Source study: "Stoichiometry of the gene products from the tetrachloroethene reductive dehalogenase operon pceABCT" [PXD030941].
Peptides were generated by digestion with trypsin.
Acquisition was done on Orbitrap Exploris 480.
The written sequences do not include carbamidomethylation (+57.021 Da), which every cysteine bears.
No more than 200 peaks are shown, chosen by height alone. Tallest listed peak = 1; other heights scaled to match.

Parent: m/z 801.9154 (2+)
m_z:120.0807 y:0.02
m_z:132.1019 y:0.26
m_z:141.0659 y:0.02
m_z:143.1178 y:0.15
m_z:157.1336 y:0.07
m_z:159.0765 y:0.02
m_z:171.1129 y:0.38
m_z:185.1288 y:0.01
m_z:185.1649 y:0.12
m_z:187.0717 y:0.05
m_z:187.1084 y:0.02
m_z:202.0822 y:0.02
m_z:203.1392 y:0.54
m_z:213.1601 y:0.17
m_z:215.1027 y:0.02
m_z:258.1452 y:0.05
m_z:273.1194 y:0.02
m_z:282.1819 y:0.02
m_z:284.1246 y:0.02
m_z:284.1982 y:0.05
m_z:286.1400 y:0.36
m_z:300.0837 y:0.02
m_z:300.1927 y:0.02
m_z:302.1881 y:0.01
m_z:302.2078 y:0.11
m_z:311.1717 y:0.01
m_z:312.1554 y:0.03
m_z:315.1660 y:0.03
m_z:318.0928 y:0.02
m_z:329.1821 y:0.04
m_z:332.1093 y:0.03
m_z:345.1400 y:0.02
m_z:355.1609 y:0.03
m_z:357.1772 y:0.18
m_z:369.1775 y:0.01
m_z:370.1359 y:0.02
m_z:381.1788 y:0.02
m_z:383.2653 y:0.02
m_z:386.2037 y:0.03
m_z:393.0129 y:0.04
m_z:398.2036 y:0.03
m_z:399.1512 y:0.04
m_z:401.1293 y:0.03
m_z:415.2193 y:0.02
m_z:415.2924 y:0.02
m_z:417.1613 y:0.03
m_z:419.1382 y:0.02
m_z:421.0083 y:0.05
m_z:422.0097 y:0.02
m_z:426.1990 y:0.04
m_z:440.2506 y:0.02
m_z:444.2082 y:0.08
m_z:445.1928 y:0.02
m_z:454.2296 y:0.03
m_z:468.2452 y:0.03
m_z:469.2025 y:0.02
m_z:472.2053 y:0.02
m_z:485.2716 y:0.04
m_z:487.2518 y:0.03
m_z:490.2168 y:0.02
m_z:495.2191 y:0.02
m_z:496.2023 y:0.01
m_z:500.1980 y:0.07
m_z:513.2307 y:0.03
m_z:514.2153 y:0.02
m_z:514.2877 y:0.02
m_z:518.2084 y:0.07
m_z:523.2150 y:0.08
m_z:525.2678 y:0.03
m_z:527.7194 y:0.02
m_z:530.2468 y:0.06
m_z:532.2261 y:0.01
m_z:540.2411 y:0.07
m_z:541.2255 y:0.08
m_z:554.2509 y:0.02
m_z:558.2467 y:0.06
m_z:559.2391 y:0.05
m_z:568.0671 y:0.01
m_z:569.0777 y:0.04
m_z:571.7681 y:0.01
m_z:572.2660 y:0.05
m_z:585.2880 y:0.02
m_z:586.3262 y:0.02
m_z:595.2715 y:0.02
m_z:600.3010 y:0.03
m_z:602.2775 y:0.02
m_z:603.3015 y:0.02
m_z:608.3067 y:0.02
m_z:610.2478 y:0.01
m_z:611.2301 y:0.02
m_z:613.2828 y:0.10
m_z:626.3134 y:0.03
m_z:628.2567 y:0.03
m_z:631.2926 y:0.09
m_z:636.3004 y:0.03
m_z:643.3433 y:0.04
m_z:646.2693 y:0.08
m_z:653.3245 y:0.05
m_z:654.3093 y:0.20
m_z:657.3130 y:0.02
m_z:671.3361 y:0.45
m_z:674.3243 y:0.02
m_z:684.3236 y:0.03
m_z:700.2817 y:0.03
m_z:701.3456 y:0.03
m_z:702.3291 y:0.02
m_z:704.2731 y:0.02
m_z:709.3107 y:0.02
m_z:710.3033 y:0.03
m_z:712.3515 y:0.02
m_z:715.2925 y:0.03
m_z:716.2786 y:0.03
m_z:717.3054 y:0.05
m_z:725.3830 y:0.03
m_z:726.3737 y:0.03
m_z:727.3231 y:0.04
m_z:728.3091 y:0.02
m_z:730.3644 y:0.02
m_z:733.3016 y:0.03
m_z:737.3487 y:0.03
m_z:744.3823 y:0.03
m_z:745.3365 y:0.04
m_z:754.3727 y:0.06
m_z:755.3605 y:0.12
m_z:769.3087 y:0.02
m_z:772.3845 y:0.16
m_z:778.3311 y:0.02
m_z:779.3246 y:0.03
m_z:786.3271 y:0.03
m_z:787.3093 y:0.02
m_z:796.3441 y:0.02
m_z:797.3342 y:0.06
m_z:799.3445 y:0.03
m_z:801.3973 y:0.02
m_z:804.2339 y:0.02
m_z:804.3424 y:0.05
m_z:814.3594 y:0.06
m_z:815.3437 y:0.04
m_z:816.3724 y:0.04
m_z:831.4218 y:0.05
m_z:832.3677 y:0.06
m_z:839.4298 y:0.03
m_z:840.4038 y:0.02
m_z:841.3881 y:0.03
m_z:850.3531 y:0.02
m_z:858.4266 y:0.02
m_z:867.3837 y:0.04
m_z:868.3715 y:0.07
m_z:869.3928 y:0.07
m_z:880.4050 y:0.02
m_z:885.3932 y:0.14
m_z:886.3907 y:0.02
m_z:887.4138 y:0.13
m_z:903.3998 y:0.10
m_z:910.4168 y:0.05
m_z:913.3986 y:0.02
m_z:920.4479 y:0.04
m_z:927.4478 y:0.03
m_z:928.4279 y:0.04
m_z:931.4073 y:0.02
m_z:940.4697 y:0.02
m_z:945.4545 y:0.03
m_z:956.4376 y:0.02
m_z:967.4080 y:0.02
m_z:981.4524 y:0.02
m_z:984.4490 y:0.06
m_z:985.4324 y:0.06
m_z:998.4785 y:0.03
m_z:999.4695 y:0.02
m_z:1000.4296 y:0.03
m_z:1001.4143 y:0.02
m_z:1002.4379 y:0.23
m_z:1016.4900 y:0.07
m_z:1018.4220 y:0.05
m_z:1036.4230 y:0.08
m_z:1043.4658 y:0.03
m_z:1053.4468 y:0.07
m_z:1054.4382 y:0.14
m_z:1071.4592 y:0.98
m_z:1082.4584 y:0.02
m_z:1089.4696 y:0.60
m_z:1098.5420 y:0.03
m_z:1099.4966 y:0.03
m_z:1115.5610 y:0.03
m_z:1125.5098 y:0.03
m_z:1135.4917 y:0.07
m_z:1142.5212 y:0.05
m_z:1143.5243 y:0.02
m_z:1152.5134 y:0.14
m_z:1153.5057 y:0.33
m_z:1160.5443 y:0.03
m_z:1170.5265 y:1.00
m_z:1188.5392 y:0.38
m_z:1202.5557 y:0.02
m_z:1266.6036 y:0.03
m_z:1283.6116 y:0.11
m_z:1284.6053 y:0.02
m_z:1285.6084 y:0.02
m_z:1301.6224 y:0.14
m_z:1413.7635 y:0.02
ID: ADVASNLTDDSVIVAL
Chance of being right: 99%
Intensity explained: 60% | Bond coverage: 14 of 15 | Order taken from the database: A1-D2
Matched peaks:
ion	m/z
y1	132.10
int(VA-CO)	143.12
a2	159.08
int(VA)	171.11
y2-H2O	185.13
int(VI-CO)	185.16
b2	187.07
int(SV)	187.11
int(SN)	202.08
y2	203.14
int(VI)	213.16
int(DV)	215.10
a3	258.15
int(ASN)	273.12
int(SVI-H2O)	282.18
y3-H2O	284.20
b3	286.14
int(DDS-H2O)	300.08
int(SVI)	300.19
y3	302.21
int(SNL)	315.17
int(DDS)	318.09
a4	329.18
int(TDD)	332.11
b4	357.18
int(VIVA)	383.27
int(ASNL)	386.20
int(DSVI)	415.22
y4	415.29
int(DDSV)	417.16
int(TDDS)	419.14
b5-H2O	426.20
b5	444.21
int(LTDD)	445.19
b6-H2O	540.24
b6-NH3	541.23
b6	558.25
a7	643.34
b7-H2O	653.32
b7-NH3	654.31
b7	671.34
b8-H2O	754.37
b8-NH3	755.36
b8	772.38
b9-H2O	869.39
b9	887.41
b10	1002.44
b11-H2O	1071.46
b11	1089.47
a12	1160.54
b12-H2O	1170.53
b12	1188.54
b13-H2O	1283.61
b13-H2O iso1	1284.61
b13-H2O iso2	1285.61
b13	1301.62